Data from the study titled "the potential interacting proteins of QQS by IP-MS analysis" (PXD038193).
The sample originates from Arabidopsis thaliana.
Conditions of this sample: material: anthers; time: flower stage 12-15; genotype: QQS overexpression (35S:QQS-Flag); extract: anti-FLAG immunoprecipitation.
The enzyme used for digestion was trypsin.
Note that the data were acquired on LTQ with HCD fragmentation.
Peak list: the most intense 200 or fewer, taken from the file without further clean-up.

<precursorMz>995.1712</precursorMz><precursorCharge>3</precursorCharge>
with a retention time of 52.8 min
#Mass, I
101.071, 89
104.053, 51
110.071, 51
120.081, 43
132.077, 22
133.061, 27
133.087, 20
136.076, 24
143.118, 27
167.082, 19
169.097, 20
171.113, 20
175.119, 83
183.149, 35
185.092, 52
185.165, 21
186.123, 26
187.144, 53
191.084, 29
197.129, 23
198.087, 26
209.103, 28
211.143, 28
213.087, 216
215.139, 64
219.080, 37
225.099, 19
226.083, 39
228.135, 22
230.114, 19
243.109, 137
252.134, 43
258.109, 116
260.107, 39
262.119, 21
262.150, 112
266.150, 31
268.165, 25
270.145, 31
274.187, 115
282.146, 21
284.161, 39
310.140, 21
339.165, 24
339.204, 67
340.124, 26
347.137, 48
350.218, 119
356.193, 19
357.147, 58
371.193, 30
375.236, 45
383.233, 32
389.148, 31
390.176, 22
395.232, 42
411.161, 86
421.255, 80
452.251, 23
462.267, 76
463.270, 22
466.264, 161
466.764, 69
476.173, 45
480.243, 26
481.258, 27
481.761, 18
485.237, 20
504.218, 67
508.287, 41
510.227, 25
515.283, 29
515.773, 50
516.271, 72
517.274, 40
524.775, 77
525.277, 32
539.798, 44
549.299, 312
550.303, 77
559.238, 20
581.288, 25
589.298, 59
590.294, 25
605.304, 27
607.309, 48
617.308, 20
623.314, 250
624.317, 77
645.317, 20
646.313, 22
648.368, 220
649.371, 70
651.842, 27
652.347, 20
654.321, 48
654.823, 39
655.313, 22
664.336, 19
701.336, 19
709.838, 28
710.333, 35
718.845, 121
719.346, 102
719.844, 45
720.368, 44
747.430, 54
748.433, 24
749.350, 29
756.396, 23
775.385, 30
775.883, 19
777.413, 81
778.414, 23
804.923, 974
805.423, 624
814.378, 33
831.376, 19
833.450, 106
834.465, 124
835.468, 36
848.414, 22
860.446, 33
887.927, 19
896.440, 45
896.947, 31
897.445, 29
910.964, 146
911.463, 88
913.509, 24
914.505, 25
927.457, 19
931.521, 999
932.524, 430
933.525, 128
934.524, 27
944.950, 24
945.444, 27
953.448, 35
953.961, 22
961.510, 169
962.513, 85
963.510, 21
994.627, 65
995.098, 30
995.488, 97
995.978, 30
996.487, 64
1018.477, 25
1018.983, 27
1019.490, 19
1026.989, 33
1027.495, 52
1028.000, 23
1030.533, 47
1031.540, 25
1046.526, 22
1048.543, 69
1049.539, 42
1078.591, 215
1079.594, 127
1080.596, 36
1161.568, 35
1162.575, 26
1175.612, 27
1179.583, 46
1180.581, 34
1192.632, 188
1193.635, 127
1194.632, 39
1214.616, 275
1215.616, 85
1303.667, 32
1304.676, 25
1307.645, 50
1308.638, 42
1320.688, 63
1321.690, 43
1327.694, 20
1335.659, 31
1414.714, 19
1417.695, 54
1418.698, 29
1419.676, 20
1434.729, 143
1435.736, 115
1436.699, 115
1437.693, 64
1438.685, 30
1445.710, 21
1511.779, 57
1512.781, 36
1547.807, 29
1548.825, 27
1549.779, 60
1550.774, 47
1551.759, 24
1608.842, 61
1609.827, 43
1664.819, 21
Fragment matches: {"175.119": "y1", "262.150": "y2", "375.236": "y3", "462.267": "y4", "549.299": "y5", "648.368": "y6", "747.430": "y7", "834.465": "y8", "931.521": "y9", "466.264": "y9++", "1078.591": "y10", "539.798": "y10++", "1192.632": "y11", "1320.688": "y12", "1434.729": "y13", "1547.807": "y14", "350.218": "b3", "421.255": "b4", "508.287": "b5", "623.314": "b6", "720.368": "b7", "833.450": "b8", "961.510": "b9", "481.258": "b9++", "1048.543": "b10", "524.775": "b10++", "1179.583": "b11", "590.294": "b11++", "1307.645": "b12", "654.321": "b12++", "1436.699": "b13", "718.845": "b13++", "1549.779": "b14", "775.385": "b14++", "896.440": "b16++", "1026.989": "b18++", "266.150": "y5-H2O++", "913.509": "y9-H2O", "1175.612": "y11-NH3", "1303.667": "y12-NH3", "651.842": "y12-H2O++", "1417.695": "y13-NH3", "605.304": "b6-H2O", "1030.533": "b10-H2O", "515.773": "b10-H2O++", "1161.568": "b11-H2O", "581.288": "b11-H2O++", "645.317": "b12-H2O++", "709.838": "b13-H2O++", "710.333": "b13-NH3++", "887.927": "b16-NH3++", "944.950": "b17-NH3++", "1018.477": "b18-NH3++", "185.165": "a2", "167.082": "int. PS-H2O", "183.149": "int. PL-CO", "185.092": "int. PS", "191.084": "int. SM-CO", "209.103": "int. HA", "211.143": "int. PL", "213.087": "int. DP", "219.080": "int. SM", "228.135": "int. IN", "230.114": "int. QE-CO", "243.109": "int. NQ", "258.109": "int. QE", "260.107": "int. MQ", "262.119": "int. NF", "284.161": "int. PSV", "339.204": "int. PLQ", "347.137": "int. QSM", "356.193": "int. INQ", "371.193": "int. QEI", "389.148": "int. MQE", "390.176": "int. QNF", "411.161": "int. HASD", "485.237": "int. QEIN", "504.218": "int. NQNF", "101.071": "immonium Q", "104.053": "immonium M", "110.071": "immonium H", "120.081": "immonium F", "463.270": "y4 13C", "466.764": "y9++ 13C", "481.761": "b9++ 13C", "525.277": "b10++ 13C", "550.303": "y5 13C", "624.317": "b6 13C", "649.371": "y6 13C", "652.347": "y12-H2O++ 13C", "654.823": "b12++ 13C", "719.346": "b13++ 13C", "719.844": "b13++ 13C2", "748.433": "y7 13C", "775.883": "b14++ 13C", "835.468": "y8 13C", "896.947": "b16++ 13C", "897.445": "b16++ 13C2", "914.505": "y9-H2O 13C", "932.524": "y9 13C", "933.525": "y9 13C2", "934.524": "y9 13C3", "945.444": "b17-NH3++ 13C", "962.513": "b9 13C", "963.510": "b9 13C2", "1018.983": "b18-NH3++ 13C", "1019.490": "b18-NH3++ 13C2", "1027.495": "b18++ 13C", "1028.000": "b18++ 13C2", "1031.540": "b10-H2O 13C", "1049.539": "b10 13C", "1079.594": "y10 13C", "1080.596": "y10 13C2", "1162.575": "b11-H2O 13C", "1180.581": "b11 13C", "1193.635": "y11 13C", "1194.632": "y11 13C2", "1304.676": "y12-NH3 13C", "1308.638": "b12 13C", "1321.690": "y12 13C", "1418.698": "y13-NH3 13C", "1435.736": "y13 13C", "1437.693": "b13 13C", "1438.685": "b13 13C2", "1550.774": "b14 13C"}
Peptide call: IVHASDPLQSMQEINQNFPSVVSSLSR (prob. 0.99)
Formula: C128H207N37O43S; Calculated monoisotopic mass: 2982.4869 Da; Precursor error: +1.6 ppm; Matched intensity: 66%; Bonds covered: 24 of 26; Stretches of unproven order: I1-H3
Probably co-isolated: GLPDPPSLPAWLTEQDVR/2 at m/z 996.02, with b2 171.113, b3 268.165, y2 274.187, b5 480.243, y4 517.274, y5 646.313, b8 777.413, y7 860.446, y8 1046.526, y10 1214.616, y11 1327.694, y13 1511.779, y14 1608.842